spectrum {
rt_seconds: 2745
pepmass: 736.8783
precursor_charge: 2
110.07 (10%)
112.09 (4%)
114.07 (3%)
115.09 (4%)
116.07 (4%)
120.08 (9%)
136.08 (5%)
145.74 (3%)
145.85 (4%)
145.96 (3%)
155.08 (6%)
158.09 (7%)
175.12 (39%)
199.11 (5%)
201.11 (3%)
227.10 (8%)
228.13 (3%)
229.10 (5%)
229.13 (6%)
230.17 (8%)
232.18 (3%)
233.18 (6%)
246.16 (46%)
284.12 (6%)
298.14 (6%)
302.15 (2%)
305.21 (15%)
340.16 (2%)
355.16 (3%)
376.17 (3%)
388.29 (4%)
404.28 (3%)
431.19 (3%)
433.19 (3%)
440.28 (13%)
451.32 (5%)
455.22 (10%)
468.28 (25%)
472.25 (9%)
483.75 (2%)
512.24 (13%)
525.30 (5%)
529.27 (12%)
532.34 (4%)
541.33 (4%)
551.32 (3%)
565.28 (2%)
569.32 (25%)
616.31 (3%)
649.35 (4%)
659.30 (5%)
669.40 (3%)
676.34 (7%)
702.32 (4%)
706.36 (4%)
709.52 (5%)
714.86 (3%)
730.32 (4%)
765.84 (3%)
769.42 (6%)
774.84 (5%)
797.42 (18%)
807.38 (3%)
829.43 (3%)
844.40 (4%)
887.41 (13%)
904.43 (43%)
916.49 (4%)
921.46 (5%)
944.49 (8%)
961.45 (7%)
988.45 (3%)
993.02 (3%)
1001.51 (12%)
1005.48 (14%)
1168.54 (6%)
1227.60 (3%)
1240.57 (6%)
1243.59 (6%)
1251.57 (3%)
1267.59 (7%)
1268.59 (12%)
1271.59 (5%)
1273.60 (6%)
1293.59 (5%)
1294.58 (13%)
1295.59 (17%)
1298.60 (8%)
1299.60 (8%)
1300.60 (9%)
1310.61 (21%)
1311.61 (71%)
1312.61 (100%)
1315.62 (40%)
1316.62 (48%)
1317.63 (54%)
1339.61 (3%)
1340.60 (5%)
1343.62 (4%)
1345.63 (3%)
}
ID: (tmtpro)-YTPMFGPEAR
Match confidence: almost certain
Molecular formula: C61[13C]7H102N14[15N]2O18S
Calculated monoisotopic mass: 1471.7454 Da
Precursor mass error: -2.3 ppm
Residues the ladder does not order: P7-E8
Peak labels: imm R-NH3 (112.09); imm F (120.08); imm Y (136.08); y1-NH3 (158.09); y1 (175.12); y2-NH3 (229.13); y2 (246.16); internal GPE (284.12); internal PEA (298.14); internal FGP (302.15); intact tag (305.21); internal GPEA (355.16); internal PMF (376.17); internal FGPE (431.19); internal PMFG (433.19); a1 (440.28); y4-NH3 (455.22); b1 (468.28); y4 (472.25); y5-NH3 (512.24); y5 (529.27); a2 (541.33); b2 (569.32); y6 (676.34); a4 (769.42); b4 (797.42); y7 (807.38); y8-NH3 (887.41); y8 (904.43); a5 (916.49); b5 (944.49); y9-NH3 (988.45); b6 (1001.51); y9 (1005.48); b8 (1227.60)

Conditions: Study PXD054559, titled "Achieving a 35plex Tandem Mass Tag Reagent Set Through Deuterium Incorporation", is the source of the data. Species sampled: Homo sapiens. enzyme=trypsin. Ions fragmented via HCD.